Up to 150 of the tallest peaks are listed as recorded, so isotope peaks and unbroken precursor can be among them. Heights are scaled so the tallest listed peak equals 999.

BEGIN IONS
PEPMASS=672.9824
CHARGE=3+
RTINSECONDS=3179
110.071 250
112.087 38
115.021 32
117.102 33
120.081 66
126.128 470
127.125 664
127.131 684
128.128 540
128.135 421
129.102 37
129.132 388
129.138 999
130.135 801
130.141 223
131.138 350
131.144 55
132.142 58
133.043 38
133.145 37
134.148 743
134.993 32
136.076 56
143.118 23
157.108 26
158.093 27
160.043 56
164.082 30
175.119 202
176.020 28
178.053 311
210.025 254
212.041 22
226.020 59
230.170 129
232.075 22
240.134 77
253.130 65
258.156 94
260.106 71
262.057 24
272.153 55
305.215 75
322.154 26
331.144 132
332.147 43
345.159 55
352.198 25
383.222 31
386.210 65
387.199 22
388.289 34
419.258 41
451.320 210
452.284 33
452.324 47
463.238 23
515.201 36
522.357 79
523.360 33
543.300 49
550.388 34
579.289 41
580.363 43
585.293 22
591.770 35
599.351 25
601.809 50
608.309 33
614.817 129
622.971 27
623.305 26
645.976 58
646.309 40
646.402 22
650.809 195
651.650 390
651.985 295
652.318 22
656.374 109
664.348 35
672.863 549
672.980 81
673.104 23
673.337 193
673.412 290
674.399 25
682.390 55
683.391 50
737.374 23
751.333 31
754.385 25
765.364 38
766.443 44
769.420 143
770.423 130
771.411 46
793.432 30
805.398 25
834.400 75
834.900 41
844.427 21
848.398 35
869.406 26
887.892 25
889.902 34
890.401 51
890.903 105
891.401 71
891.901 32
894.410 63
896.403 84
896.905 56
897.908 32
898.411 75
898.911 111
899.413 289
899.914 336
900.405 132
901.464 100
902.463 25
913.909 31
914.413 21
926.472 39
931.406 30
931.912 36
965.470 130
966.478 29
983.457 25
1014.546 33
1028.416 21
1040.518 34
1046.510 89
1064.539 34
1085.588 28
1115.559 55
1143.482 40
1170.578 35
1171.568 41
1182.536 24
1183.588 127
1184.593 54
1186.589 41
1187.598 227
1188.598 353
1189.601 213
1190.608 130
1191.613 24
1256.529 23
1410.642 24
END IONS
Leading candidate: (tmtpro)-FFGHC(cam)NDLDREM(ox)R, probability 90%
Mods: a TMTpro tag on the N-terminus, carbamidomethylation on C5 and oxidation on M12
Calculated mass: 2015.9267 Da
Intensity explained: 50%
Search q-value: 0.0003
Organism: Mus musculus
Measured neutral mass: 2015.925 Da
Assigned peaks:
110.07	Imm-H
112.09	Imm-R-17
120.08	Imm-F
126.13	reporter ion
127.13	reporter ion
127.13	reporter ion
128.13	reporter ion
128.14	reporter ion
129.13	reporter ion
129.14	reporter ion
130.14	reporter ion
130.14	reporter ion
131.14	reporter ion
131.14	reporter ion
132.14	reporter ion
133.04	Imm-C(cam)
133.15	reporter ion
134.15	reporter ion
157.11	y(1)-18
158.09	y(1)-17
175.12	y(1)
258.16	y(2)-64
305.22	tag ion
322.15	y(2)
387.20	y(3)-64
452.28	b(1)
543.30	y(4)-64
591.77	b(7)^2+
599.35	b(2)
651.65	p-64^3+
651.99	p-64^3+ iso1
652.32	p-64^3+ iso2
656.37	b(3)
672.98	p^3+
771.41	y(6)-64
793.43	b(4)
848.40	b(11)^2+
1182.54	b(7)
1410.64	b(9)

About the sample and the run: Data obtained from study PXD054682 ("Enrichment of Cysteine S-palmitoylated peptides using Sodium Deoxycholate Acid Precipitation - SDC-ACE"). Species listed for the study: Acyrthosiphon pisum and Mus musculus. Carbonate membrane enrichment, NEM blocking of free cysteines, Lys-C/trypsin digestion, TMTpro labelling, SDC acid precipitation, DTT de-palmitoylation and iodoacetamide alkylation, high-pH RP fractionation into 20 fractions; nanoLC C18, Orbitrap Exploris 480, HCD. The protease here was trypsin. Note that fragmentation was by HCD.